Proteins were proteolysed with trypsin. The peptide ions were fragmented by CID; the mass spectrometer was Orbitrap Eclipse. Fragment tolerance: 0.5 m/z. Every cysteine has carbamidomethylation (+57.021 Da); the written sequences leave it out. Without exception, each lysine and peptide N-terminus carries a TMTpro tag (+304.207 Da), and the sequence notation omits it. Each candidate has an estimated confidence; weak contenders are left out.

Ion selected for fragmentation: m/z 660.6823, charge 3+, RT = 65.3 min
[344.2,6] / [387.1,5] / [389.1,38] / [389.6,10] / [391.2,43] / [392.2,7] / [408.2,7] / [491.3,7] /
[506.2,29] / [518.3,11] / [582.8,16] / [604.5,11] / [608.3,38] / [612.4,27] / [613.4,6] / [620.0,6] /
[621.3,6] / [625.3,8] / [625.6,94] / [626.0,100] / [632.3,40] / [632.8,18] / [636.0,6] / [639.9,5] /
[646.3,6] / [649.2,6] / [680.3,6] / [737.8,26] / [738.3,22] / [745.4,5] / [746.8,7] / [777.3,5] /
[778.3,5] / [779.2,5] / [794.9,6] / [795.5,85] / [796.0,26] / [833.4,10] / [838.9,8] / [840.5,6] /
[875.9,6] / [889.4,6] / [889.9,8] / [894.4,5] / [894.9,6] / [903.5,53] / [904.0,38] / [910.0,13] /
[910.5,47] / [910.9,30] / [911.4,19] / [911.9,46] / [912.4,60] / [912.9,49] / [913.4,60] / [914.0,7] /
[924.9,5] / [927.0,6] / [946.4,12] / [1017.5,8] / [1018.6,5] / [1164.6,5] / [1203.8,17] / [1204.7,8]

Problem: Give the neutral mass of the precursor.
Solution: With 1.00728 as the proton mass, (m/z − 1.00728) × 3 = 1979.025 Da.

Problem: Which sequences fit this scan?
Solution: SVLTQLAADRDDSER [0.99]

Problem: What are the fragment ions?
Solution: 389.1 y6^2; 391.2 y3; 491.3 b2; 506.2 y4; 604.5 b3; 621.3 y5; 737.8 b11^2; 745.4 y13^2; 777.3 y6; 794.9 y14^2; 833.4 b5; 838.9 b13^2; 903.5 b14^2; 946.4 y8-NH3 or b6; 1203.8 b9; 1204.7 b9+i